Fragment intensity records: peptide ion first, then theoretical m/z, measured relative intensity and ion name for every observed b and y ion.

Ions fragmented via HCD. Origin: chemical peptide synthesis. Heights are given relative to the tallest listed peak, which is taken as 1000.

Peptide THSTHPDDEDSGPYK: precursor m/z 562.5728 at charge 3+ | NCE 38
(147.113 470) = y1
(239.114 1000) = b2
(282.630 40) = b5^2+
(310.176 220) = y2
(326.146 380) = b3
(388.670 50) = b7^2+
(407.229 390) = y3
(427.194 110) = b4
(446.183 110) = b8^2+
(464.250 310) = y4
(510.704 90) = b9^2+
(551.282 510) = y5
(561.733 290) = y10^2+
(564.253 190) = b5
(568.218 170) = b10^2+
(611.734 70) = b11^2+
(630.262 70) = y11^2+
(640.245 110) = b12^2+
(666.309 190) = y6
(724.302 80) = y13^2+
(795.352 140) = y7
(891.359 40) = b8
(910.379 280) = y8
(1025.406 400) = y9
(1122.459 420) = y10
(1135.429 20) = b10
(1279.482 80) = b12

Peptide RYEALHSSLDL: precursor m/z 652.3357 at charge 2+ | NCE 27
(132.102 85) = y1
(247.129 489) = y2
(360.213 170) = y3
(385.701 702) = b6^2+
(429.217 660) = b7^2+
(447.245 106) = y4
(449.214 170) = b3
(472.733 660) = b8^2+
(529.275 362) = b9^2+
(534.277 234) = y5
(586.788 1000) = b10^2+
(633.336 958) = b5
(671.336 340) = y6
(770.394 702) = b6
(857.426 170) = b7
(944.458 85) = b8
(1057.542 43) = b9

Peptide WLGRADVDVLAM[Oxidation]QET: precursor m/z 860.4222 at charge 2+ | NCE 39
(120.066 120) = y1
(300.171 50) = b2
(377.167 20) = y3
(457.230 70) = b8^2+
(506.764 40) = b9^2+
(513.293 80) = b4
(524.202 20) = y4
(584.330 20) = b5
(682.330 30) = y12^2+
(699.357 280) = b6
(798.426 50) = b7
(913.453 1000) = b8
(1012.521 310) = b9
(1125.605 150) = b10
(1196.642 120) = b11

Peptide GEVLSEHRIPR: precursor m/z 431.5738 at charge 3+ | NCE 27
(175.119 20) = y1
(187.071 230) = b2
(272.172 20) = y2
(286.140 70) = b3
(339.712 120) = y5^2+
(385.256 10) = y3
(404.233 30) = y6^2+
(447.749 490) = y7^2+
(504.291 950) = y8^2+
(553.825 1000) = y9^2+